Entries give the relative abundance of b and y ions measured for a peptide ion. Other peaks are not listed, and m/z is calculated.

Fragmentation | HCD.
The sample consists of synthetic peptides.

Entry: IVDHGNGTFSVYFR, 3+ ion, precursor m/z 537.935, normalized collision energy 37
175.119 30 y1
213.160 4 b2
243.129 3 y3++
322.187 21 y2
347.169 1 b7++
397.693 1 b8++
465.246 9 b4
485.251 92 y3
522.267 7 b5
584.319 44 y4
636.310 9 b6
642.810 2 y11++
671.351 100 y5
693.331 14 b7
794.379 11 b8
818.420 32 y6
919.467 2 y7
941.448 3 b9
976.489 2 y8
1028.480 2 b10
1090.532 2 y9
1147.553 5 y10

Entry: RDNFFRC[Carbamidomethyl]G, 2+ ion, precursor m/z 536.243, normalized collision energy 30
236.070 82 y2
272.135 58 b2
386.178 16 b3
392.171 12 y3
418.712 100 b6++
498.727 21 b7++
533.247 53 b4
539.240 14 y4
680.315 41 b5
686.308 17 y5
800.351 75 y6
915.378 40 y7

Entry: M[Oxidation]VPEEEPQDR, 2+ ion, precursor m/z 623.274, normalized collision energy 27
175.119 2 y1
247.111 25 b2
500.223 84 y8++
515.257 8 y4
644.300 5 y5
773.342 8 y6
902.385 4 y7
999.438 100 y8

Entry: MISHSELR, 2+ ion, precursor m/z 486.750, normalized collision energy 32
175.119 8 y1
245.132 13 b2
288.203 21 y2
321.172 26 y5++
332.164 3 b3
364.688 51 y6++
417.246 4 y3
421.230 15 y7++
469.223 3 b4
504.278 37 y4
641.337 21 y5
685.297 2 b6
728.369 100 y6
841.453 12 y7

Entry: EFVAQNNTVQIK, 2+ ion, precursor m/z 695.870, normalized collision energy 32
147.113 20 y1
260.197 19 y2
277.118 100 b2
376.187 23 b3
388.255 29 y3
447.224 6 b4
472.762 4 y8++
487.324 18 y4
508.280 2 y9++
557.814 1 y10++
575.282 2 b5
588.372 12 y5
702.414 17 y6
816.457 45 y7
944.516 25 y8
1015.553 62 y9
1114.621 16 y10

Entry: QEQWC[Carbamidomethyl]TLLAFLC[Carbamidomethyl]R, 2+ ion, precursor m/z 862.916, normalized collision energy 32
175.119 14 y1
258.108 30 b2
335.150 20 y2
386.167 33 b3
448.234 26 y3
572.246 8 b4
595.302 52 y4
666.339 82 y5
732.277 2 b5
779.423 76 y6
892.507 43 y7
946.409 2 b7
993.555 73 y8
1153.586 100 y9
1339.665 66 y10
1467.724 25 y11
1596.766 3 y12

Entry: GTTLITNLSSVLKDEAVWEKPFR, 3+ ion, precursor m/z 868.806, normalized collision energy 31
159.076 9 b2
175.119 12 y1
260.124 38 b3
373.208 62 b4
419.240 50 y3
431.732 6 y6++
481.266 3 y7++
486.292 12 b5
547.335 44 y4
581.306 6 y9++
587.340 6 b6
638.820 3 y10++
676.378 24 y5
702.867 9 y11++
759.409 15 y12++
852.459 9 y14++
862.457 56 y6
895.975 38 y15++
952.517 21 y16++
961.525 18 y7
1009.539 26 y17++
1032.562 21 y8
1060.063 100 y18++
1116.605 47 y19++
1161.605 18 y9
1173.147 6 y20++
1223.671 6 y21++
1276.632 41 y10
1404.727 26 y11
1517.811 18 y12
1616.880 3 y13
1703.911 6 y14

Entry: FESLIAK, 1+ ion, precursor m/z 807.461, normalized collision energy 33
147.113 15 y1
218.150 41 y2
277.118 53 b2
331.234 45 y3
364.150 100 b3
444.318 14 y4
477.234 56 b4
531.350 34 y5
590.318 16 b5
660.393 4 y6
661.356 5 b6

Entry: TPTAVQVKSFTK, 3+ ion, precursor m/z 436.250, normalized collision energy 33
147.113 39 y1
199.108 46 b2
248.160 28 y2
300.155 2 b3
305.682 5 y5++
355.216 2 y6++
371.193 8 b4
395.229 14 y3
419.245 18 y7++
456.761 1 b9++
468.779 61 y8++
470.261 6 b5
482.261 67 y4
504.298 58 y9++
554.822 100 y10++
598.320 5 b6
603.348 20 y11++
610.356 60 y5
697.388 4 b7
709.424 65 y6
837.483 56 y7
936.551 32 y8
1007.588 15 y9
1108.636 7 y10

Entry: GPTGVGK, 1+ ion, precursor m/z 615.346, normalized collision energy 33
147.113 30 y1
155.081 24 b2
204.134 73 y2
256.129 42 b3
303.203 50 y3
313.151 69 b4
360.224 100 y4
412.219 92 b5
461.272 22 y5
469.241 39 b6
558.325 18 y6

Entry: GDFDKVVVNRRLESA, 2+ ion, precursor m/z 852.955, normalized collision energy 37
173.056 3 b2
320.124 4 b3
435.151 11 b4
563.246 4 b5
571.836 8 y10++
575.315 6 y5
635.883 100 y11++
662.314 17 b6
693.397 6 y12++
731.416 20 y6
761.383 8 b7
764.915 10 b13++
766.931 86 y13++
944.527 6 y8
1043.596 8 y9
1142.664 6 y10

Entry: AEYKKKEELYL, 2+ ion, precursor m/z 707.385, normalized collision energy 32
132.102 9 y1
201.087 44 b2
295.165 64 y2
364.150 6 b3
408.249 2 y3
439.243 2 b7++
492.245 2 b4
503.764 9 b8++
525.813 4 y8++
560.306 60 b9++
607.345 32 y9++
620.340 8 b5
641.838 100 b10++
671.866 2 y10++
748.435 4 b6
794.429 12 y6
877.478 7 b7
922.524 21 y7
1006.520 17 b8
1050.619 12 y8
1119.604 35 b9
1213.683 8 y9
1282.668 3 b10

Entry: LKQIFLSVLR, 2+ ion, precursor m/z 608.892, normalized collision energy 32
175.119 10 y1
242.186 34 b2
288.203 4 y2
367.732 2 y6++
370.245 33 b3
387.271 3 y3
474.303 19 y4
483.329 5 b4
552.350 22 y9++
587.388 18 y5
630.397 4 b5
734.456 60 y6
743.481 1 b6
830.513 1 b7
847.540 57 y7
929.582 1 b8
975.599 100 y8
1103.693 1 y9